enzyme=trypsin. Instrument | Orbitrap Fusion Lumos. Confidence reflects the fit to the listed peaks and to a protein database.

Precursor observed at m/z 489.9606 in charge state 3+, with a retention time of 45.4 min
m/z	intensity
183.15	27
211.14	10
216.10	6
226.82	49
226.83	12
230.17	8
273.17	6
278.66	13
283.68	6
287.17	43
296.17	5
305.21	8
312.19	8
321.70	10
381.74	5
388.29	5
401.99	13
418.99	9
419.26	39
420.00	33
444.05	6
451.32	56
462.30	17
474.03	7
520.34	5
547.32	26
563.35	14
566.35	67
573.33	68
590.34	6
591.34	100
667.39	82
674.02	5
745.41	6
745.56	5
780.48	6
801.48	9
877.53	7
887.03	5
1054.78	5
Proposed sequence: [TMTpro]-NATPITN[Deamidated]K[TMTpro] [99%]
Modifications: a TMTpro tag on the N-terminus, deamidation on N7 and a TMTpro tag on K8; Formula: C52[13C]14H112N12[15N]4O20
Fragment annotation:
b3 591.34
y3 667.39
b3-H2O 573.33
y2 566.35
y1 451.32
b1 419.26
int. PI-CO 183.15
a2 462.30
a3 563.35
int. PI 211.14
b5 801.48
int. TPI 312.19
whole tag 305.21
y5 877.53
y4 780.48
y2++ 283.68
y4-H2O++ 381.74